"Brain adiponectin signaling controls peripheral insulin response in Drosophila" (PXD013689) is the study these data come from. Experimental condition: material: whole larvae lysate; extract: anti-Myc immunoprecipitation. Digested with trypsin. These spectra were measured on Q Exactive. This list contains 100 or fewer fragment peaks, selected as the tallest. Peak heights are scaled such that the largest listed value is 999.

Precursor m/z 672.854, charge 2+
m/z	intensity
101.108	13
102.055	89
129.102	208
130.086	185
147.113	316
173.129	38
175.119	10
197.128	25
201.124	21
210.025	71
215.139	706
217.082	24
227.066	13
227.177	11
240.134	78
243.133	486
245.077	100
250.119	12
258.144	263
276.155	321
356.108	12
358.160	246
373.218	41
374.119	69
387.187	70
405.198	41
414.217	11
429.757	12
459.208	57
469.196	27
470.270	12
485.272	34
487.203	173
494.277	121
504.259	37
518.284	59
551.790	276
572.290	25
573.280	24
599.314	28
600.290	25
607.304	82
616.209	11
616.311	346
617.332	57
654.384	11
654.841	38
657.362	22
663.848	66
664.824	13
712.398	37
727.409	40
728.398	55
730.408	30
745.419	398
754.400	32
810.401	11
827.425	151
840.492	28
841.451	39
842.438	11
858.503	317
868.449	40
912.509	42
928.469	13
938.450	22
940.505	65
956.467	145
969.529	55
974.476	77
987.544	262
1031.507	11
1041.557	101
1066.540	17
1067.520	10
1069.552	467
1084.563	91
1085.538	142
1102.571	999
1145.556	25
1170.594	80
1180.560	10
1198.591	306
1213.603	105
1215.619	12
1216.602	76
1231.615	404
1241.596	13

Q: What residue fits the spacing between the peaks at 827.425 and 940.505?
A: Difference 113.080, in line with leucine or isoleucine (L/I) (residue mass 113.084).

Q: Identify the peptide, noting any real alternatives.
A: IEDEIARLEEK, 0.99

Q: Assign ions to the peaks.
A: 147.113 -> y1, 276.155 -> y2, 405.198 -> y3, 518.284 -> y4, 745.419 -> y6, 373.218 -> y6(2+), 858.503 -> y7, 429.757 -> y7(2+), 987.544 -> y8, 494.277 -> y8(2+), 1102.571 -> y9, 551.790 -> y9(2+), 1231.615 -> y10, 616.311 -> y10(2+), 243.133 -> b2, 358.160 -> b3, 487.203 -> b4, 600.290 -> b5, 827.425 -> b7, 414.217 -> b7(2+), 940.505 -> b8, 1069.552 -> b9, 1198.591 -> b10, 129.102 -> y1-H2O, 130.086 -> y1-NH3, 258.144 -> y2-H2O, 387.187 -> y3-H2O, 657.362 -> y5-NH3, 727.409 -> y6-H2O, 728.398 -> y6-NH3, 840.492 -> y7-H2O, 969.529 -> y8-H2O, 485.272 -> y8-H2O(2+), 1084.563 -> y9-H2O, 1085.538 -> y9-NH3, 1213.603 -> y10-H2O, 607.304 -> y10-H2O(2+), 469.196 -> b4-H2O, 810.401 -> b7-NH3, 215.139 -> a2, 459.208 -> a4, 572.290 -> a5, 912.509 -> a8, 1041.557 -> a9, 1170.594 -> a10, 663.848 -> precursor-H2O(2+), 217.082 -> internal-ED-CO, 227.066 -> internal-ED-H2O, 245.077 -> internal-ED, 356.108 -> internal-EDE-H2O, 374.119 -> internal-EDE, 470.270 -> internal-EIAR, 101.108 -> immonium K, 102.055 -> immonium E
Apparently also in the isolation window: SLNYNHLMPTR (2+), giving 175.119 -> y1, 201.124 -> b2, 504.259 -> y4, 754.400 -> y6, 868.449 -> y7, 1031.507 -> y8, 1145.556 -> y9